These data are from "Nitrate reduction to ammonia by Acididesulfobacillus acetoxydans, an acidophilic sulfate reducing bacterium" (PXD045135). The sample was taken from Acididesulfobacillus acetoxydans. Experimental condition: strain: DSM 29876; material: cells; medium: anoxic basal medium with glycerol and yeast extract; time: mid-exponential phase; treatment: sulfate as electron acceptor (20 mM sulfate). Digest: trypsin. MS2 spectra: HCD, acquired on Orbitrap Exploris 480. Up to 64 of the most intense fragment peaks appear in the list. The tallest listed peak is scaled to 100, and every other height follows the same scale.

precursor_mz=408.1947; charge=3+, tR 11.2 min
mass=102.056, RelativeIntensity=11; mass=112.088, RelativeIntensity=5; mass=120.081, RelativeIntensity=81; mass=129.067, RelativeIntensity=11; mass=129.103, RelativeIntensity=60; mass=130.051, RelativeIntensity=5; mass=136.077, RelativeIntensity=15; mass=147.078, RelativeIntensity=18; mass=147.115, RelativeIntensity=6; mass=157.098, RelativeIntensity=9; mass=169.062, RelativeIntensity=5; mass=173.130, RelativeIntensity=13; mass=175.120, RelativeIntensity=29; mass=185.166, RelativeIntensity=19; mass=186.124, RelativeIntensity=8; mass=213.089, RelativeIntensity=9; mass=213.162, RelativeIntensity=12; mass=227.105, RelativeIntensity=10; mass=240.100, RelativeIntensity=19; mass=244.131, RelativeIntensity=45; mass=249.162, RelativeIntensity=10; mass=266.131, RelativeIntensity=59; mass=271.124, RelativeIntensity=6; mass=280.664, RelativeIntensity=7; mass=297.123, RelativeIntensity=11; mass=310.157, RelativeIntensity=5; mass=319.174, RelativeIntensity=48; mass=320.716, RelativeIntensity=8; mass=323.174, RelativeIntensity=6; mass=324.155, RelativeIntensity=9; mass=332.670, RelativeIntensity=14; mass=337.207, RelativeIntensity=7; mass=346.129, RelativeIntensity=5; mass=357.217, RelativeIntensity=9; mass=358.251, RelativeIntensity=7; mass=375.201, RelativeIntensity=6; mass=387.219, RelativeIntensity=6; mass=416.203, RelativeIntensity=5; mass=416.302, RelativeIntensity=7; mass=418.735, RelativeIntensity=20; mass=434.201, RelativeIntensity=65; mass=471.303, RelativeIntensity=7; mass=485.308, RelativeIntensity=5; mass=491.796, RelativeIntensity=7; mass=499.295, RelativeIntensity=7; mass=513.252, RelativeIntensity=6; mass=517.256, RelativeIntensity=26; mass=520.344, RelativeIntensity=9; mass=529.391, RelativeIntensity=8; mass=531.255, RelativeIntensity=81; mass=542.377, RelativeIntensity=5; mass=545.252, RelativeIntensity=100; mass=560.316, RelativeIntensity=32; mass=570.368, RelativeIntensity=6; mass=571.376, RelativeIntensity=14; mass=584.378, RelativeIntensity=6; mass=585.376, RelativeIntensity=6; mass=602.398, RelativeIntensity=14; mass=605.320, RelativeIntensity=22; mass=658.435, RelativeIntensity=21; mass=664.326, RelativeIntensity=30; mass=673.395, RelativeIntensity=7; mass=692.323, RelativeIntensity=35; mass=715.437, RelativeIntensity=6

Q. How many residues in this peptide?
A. Length: 11 residues.

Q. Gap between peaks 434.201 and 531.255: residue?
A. Delta = 97.054; match: proline (P) (residue mass 97.053).

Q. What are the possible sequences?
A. MRAGEFPDGSR (99%)

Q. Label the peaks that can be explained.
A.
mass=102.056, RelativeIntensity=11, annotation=E immonium; mass=112.088, RelativeIntensity=5, annotation=R-NH3 immonium; mass=120.081, RelativeIntensity=81, annotation=F immonium; mass=129.067, RelativeIntensity=11, annotation=internal AG; mass=129.103, RelativeIntensity=60, annotation=none; mass=130.051, RelativeIntensity=5, annotation=none; mass=136.077, RelativeIntensity=15, annotation=none; mass=147.078, RelativeIntensity=18, annotation=none; mass=147.115, RelativeIntensity=6, annotation=none; mass=157.098, RelativeIntensity=9, annotation=none; mass=169.062, RelativeIntensity=5, annotation=none; mass=173.130, RelativeIntensity=13, annotation=none; mass=175.120, RelativeIntensity=29, annotation=y1; mass=185.166, RelativeIntensity=19, annotation=none; mass=186.124, RelativeIntensity=8, annotation=none; mass=213.089, RelativeIntensity=9, annotation=internal PD; mass=213.162, RelativeIntensity=12, annotation=none; mass=227.105, RelativeIntensity=10, annotation=none; mass=240.100, RelativeIntensity=19, annotation=none; mass=244.131, RelativeIntensity=45, annotation=none; mass=249.162, RelativeIntensity=10, annotation=none; mass=266.131, RelativeIntensity=59, annotation=y5++; mass=271.124, RelativeIntensity=6, annotation=b2-NH3; mass=280.664, RelativeIntensity=7, annotation=none; mass=297.123, RelativeIntensity=11, annotation=none; mass=310.157, RelativeIntensity=5, annotation=none; mass=319.174, RelativeIntensity=48, annotation=y3; mass=320.716, RelativeIntensity=8, annotation=none; mass=323.174, RelativeIntensity=6, annotation=none; mass=324.155, RelativeIntensity=9, annotation=none; mass=332.670, RelativeIntensity=14, annotation=none; mass=337.207, RelativeIntensity=7, annotation=none; mass=346.129, RelativeIntensity=5, annotation=none; mass=357.217, RelativeIntensity=9, annotation=none; mass=358.251, RelativeIntensity=7, annotation=none; mass=375.201, RelativeIntensity=6, annotation=none; mass=387.219, RelativeIntensity=6, annotation=none; mass=416.203, RelativeIntensity=5, annotation=none; mass=416.302, RelativeIntensity=7, annotation=none; mass=418.735, RelativeIntensity=20, annotation=none; mass=434.201, RelativeIntensity=65, annotation=y4; mass=471.303, RelativeIntensity=7, annotation=none; mass=485.308, RelativeIntensity=5, annotation=none; mass=491.796, RelativeIntensity=7, annotation=none; mass=499.295, RelativeIntensity=7, annotation=none; mass=513.252, RelativeIntensity=6, annotation=none; mass=517.256, RelativeIntensity=26, annotation=a5; mass=520.344, RelativeIntensity=9, annotation=none; mass=529.391, RelativeIntensity=8, annotation=none; mass=531.255, RelativeIntensity=81, annotation=y5; mass=542.377, RelativeIntensity=5, annotation=none; mass=545.252, RelativeIntensity=100, annotation=b5; mass=560.316, RelativeIntensity=32, annotation=none; mass=570.368, RelativeIntensity=6, annotation=none; mass=571.376, RelativeIntensity=14, annotation=none; mass=584.378, RelativeIntensity=6, annotation=none; mass=585.376, RelativeIntensity=6, annotation=none; mass=602.398, RelativeIntensity=14, annotation=none; mass=605.320, RelativeIntensity=22, annotation=none; mass=658.435, RelativeIntensity=21, annotation=none; mass=664.326, RelativeIntensity=30, annotation=a6; mass=673.395, RelativeIntensity=7, annotation=none; mass=692.323, RelativeIntensity=35, annotation=b6; mass=715.437, RelativeIntensity=6, annotation=none

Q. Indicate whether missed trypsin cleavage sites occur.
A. Count: 1. Location: after R2.

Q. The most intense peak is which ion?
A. The ion observed at m/z 545.252 is b5. It represents the first 5 residues (MRAGE), charge 1+.

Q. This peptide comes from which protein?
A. Glutamine--tRNA ligase (glnS, A0A8S0VX68), residues 170 to 180.